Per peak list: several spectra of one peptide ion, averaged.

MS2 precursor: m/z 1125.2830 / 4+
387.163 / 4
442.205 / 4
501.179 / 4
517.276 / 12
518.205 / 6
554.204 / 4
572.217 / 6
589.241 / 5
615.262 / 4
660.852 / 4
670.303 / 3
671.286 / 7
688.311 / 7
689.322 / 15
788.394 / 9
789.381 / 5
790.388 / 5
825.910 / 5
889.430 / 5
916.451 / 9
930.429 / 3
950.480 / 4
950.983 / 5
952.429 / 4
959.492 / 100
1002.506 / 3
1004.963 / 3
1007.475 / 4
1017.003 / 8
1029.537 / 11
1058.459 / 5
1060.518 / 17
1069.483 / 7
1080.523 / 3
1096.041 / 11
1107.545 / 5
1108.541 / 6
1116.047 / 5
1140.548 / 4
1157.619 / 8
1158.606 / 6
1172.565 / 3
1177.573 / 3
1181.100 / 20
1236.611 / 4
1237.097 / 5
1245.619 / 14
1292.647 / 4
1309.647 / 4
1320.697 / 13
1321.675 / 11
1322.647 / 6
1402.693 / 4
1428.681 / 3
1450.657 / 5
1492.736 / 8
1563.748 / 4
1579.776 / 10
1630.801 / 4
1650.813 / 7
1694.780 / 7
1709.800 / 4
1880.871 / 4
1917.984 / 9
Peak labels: b4 at 387.163, b5-NH3 at 501.179, y4 at 517.276, b5 at 518.205, b6-NH3 at 572.217, b6 at 589.241, PLSDSD internal at 615.262, y11++ at 660.852, b7-H2O at 670.303, b7-NH3 at 671.286, b7 at 688.311, y6 at 689.322, y7 at 788.394, b15++ at 790.388, y15++ at 825.910, y8 at 916.451, y18-H2O++ at 950.480, y18-NH3++ at 950.983, b9 at 952.429, y18++ at 959.492, b18++ at 1004.963, y19++ at 1017.003, y9 at 1029.537, y20++ at 1060.518, b19++ at 1069.483, b10 at 1080.523, y21++ at 1096.041, y22-NH3++ at 1116.047, y10 at 1157.619, y10 M+1 at 1158.606, y23-NH3++ at 1172.565, b11 at 1177.573, y23++ at 1181.100, y24-H2O++ at 1236.611, y24-NH3++ at 1237.097, y24++ at 1245.619, y25++ at 1309.647, y11 at 1320.697, y26++ at 1402.693, b14 at 1492.736, b15 at 1579.776, y15 at 1650.813, b16 at 1694.780, y32++ at 1709.800, b17 at 1880.871, y18 at 1917.984
Candidates:
1. SQGNMAVTYKPLSDSDWQELGASDPGLASGDYKLQVGDLDNR (0.99)
Mods: none | Theoretical neutral mass: 4497.1031 Da | From protein: Outer membrane protein assembly factor BamC (bamC, P0A903) | Taxon: Escherichia coli

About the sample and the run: The sample originates from Escherichia coli. Fragmentation was done with HCD.